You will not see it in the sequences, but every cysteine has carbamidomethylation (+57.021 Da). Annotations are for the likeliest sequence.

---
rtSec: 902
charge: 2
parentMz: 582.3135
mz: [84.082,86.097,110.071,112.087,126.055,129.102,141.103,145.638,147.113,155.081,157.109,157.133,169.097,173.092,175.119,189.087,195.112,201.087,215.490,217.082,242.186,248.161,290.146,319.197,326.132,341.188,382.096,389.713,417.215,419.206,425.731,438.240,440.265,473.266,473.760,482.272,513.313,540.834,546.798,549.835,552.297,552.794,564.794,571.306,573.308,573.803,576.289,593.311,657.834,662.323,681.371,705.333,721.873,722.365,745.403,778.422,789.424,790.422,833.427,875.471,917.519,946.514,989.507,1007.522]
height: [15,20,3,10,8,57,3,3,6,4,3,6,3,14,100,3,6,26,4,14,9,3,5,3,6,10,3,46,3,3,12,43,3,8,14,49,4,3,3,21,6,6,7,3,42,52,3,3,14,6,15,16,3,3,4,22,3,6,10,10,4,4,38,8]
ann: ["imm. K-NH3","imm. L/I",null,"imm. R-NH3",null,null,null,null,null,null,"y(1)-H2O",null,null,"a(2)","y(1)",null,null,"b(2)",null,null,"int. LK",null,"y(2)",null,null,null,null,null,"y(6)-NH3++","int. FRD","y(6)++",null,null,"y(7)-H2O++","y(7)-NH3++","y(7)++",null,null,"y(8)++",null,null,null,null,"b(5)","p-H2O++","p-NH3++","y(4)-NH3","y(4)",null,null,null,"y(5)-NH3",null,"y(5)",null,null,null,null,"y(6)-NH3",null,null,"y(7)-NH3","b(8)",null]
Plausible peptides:
* AELKEFRDR [very strong, 99%]
Modified residues: none; Calculated monoisotopic mass: 1162.6095 Da; Intensity explained: 55%; Bonds covered: 7 of 8; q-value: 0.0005; Order not shown by the fragments: F6-R7

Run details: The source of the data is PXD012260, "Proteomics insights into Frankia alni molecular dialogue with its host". The sample was taken from Frankia alni ACN14a. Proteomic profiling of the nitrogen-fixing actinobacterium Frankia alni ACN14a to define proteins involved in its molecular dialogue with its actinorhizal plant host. Sample conditions: strain: ACN14a. The protease here was trypsin. Instrument: Q Exactive.